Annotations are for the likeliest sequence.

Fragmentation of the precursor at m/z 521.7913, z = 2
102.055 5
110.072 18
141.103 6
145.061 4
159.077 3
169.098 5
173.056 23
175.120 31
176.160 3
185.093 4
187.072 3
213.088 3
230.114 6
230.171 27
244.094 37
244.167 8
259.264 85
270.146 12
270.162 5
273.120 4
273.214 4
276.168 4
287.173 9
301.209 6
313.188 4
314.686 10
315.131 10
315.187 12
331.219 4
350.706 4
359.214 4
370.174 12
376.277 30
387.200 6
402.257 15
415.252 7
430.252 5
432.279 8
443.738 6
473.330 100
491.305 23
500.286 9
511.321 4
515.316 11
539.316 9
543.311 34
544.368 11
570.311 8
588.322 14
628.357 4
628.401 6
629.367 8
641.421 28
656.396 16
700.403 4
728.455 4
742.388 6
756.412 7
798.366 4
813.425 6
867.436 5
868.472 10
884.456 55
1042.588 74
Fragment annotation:
y1 175.120
y3 387.200
y4 500.286
y6 742.388
b1 301.209
b2 415.252
b3 543.311
b4 656.396
b6 868.472
y2-NH3 273.120
y3-NH3 370.174
a1 273.214
a3 515.316
a4 628.401
precursor 1042.588
whole tag 230.171
Candidate peptides:
#1 (tmt)-ANQLPDR (very likely)
Modifications: a TMT 6/10/11-plex tag on the N-terminus; Elemental formula: C41[13C]4H76N13[15N]O14; Mass error: -8.6 ppm; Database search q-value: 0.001; Protein match: Oligopeptidase PepF (pepF, O31605); Residues: 68-74; Species: Bacillus subtilis; Neutral mass: 1041.568 Da; Stretches of unproven order: P5-D6

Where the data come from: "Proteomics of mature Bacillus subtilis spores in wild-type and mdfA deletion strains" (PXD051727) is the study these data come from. The specimen is from Bacillus subtilis PY79. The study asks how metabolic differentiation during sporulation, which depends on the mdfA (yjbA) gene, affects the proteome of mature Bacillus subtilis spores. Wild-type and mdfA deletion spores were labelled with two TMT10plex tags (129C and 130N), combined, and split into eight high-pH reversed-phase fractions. Recorded for this sample: strain: PY79; material: mature spores; extract: high pH reversed-phase peptide fraction; fraction: 1. Protease: trypsin. Measured on Orbitrap Fusion.